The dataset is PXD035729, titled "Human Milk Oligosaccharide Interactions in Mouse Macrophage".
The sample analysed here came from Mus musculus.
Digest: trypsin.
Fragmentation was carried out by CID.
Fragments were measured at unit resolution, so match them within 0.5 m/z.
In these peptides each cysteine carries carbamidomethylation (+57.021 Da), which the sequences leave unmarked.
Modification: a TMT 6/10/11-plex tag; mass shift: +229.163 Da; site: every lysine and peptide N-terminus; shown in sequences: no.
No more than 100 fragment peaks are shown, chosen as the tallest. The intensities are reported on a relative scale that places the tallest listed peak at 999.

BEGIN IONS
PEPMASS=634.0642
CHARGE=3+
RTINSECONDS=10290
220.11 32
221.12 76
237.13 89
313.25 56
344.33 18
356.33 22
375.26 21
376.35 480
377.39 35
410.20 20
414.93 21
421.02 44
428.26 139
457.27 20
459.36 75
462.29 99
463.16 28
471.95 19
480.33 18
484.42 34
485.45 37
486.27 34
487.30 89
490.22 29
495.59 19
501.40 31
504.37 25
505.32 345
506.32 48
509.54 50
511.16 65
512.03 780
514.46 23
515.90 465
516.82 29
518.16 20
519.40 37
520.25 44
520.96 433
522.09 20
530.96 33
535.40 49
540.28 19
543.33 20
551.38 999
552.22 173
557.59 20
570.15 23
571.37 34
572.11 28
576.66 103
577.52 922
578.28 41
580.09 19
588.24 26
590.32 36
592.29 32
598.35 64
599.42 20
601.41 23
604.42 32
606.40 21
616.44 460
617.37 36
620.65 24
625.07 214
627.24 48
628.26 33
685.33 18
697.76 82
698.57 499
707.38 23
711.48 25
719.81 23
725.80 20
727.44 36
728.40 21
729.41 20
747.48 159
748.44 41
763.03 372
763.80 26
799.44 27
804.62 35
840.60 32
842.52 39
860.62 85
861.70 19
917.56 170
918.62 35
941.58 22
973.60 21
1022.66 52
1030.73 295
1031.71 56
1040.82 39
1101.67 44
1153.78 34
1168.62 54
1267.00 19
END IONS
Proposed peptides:
1) DVALVLTVLLEEK (99%)
Modifications: only the fixed ones
Error: +0.5 ppm
Matched intensity: 49%
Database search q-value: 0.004
Measured neutral mass: 1899.171 Da
Assigned peaks:
376.35: y1
377.39: y1 iso1
462.29: b7-H2O++
487.30: a3 or y2-H2O
505.32: y2
506.32: y2 iso1
512.03: b8-H2O++
520.96: b8++
530.96: y7++
577.52: b9++
625.07: b10-H2O++
698.57: b11++
727.44: b5
728.40: b5 iso1
747.48: y4
748.44: y4 iso1
763.03: b12++
840.60: b6
842.52: y5-H2O
860.62: y5
861.70: y5 iso1
1040.82: b8
1153.78: b9
1267.00: b10